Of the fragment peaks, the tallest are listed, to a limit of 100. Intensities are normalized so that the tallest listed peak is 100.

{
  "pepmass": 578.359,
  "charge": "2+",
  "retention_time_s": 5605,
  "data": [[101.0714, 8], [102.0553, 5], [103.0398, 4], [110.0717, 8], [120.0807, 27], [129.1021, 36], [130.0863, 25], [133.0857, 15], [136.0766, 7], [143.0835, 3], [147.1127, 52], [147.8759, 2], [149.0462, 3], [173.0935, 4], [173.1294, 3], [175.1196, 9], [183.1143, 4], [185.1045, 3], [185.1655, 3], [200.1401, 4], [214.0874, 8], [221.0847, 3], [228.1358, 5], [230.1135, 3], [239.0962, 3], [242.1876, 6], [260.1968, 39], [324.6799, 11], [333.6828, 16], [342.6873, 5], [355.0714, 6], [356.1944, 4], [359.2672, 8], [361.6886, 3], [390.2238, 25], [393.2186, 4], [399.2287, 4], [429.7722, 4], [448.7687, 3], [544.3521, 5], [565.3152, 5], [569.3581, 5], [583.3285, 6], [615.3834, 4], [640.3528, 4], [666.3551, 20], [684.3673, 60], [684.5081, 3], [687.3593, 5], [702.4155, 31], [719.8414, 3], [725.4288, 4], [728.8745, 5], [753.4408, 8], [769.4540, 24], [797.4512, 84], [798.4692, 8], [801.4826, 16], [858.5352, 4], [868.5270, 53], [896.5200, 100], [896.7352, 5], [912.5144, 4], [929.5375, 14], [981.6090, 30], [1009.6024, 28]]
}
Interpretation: [Formyl]-RLPSTTIVIK
Match probability: 80%
Could also be: anything else, 20%
Neutral mass: 1154.703 Da
Assigned peaks: 129.1021 is y1-H2O; 130.0863 is y1-NH3; 147.1127 is y1; 185.1045 is b1; 242.1876 is y2-H2O; 260.1968 is y2; 333.6828 is b6-H2O(2+); 342.6873 is b6(2+); 359.2672 is y3; 390.2238 is b7-H2O(2+); 399.2287 is b7(2+); 429.7722 is y8(2+); 448.7687 is b8(2+); 565.3152 is b5-H2O; 569.3581 is parent-H2O(2+); 666.3551 is b6-H2O; 684.3673 is b6; 769.4540 is a7; 797.4512 is b7; 858.5352 is y8; 868.5270 is a8; 896.5200 is b8; 981.6090 is a9; 1009.6024 is b9

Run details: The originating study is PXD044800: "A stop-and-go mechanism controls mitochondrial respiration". In terms of species, the sample is from Saccharomyces cerevisiae. The digesting enzyme was trypsin. Instrument = Orbitrap Exploris 480.